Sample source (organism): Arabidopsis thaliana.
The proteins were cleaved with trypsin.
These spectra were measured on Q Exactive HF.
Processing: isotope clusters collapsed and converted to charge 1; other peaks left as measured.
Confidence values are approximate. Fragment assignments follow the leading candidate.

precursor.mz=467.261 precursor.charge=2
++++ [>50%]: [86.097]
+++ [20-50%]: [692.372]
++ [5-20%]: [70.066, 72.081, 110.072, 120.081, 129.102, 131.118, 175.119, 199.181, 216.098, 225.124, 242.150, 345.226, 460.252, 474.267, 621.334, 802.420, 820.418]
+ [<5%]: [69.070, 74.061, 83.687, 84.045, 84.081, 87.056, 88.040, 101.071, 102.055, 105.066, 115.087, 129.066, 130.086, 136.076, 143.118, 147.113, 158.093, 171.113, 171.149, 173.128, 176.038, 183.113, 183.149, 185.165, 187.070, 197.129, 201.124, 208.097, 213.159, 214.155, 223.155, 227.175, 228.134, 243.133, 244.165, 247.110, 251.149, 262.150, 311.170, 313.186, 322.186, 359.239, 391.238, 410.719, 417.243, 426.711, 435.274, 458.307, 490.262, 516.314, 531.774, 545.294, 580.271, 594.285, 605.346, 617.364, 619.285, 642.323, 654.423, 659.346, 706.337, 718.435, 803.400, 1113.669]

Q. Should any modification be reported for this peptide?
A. No, there is none to report.

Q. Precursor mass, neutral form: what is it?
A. Mass (neutral) 932.507 Da, computed as (m/z − 1.00728) × 2.

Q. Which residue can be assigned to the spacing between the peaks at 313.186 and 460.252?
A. A gap of 147.066 fits phenylalanine (F), residue mass 147.068.

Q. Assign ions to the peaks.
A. 84.05 [imm E-H2O], 86.10 [imm L/I], 101.07 [imm Q], 102.06 [imm E], 120.08 [imm F], 143.12 [int. GI-CO], 158.09 [y1-NH3], 171.11 [int. GI], 175.12 [y1], 187.07 [int. EG], 214.16 [a2], 225.12 [b2-NH3], 242.15 [b2], 311.17 [y5++], 313.19 [b3], 345.23 [y3], 410.72 [y7++], 460.25 [b4], 474.27 [y4], 621.33 [y5], 692.37 [y6], 802.42 [y7-H2O], 803.40 [y7-NH3]

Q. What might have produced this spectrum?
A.
#1 IQAFEGIR [0.99]

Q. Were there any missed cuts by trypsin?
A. The peptide contains none.

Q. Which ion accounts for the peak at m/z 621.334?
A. For m/z 621.334, the assignment is y5: the last 5 residues (FEGIR), charge 1+.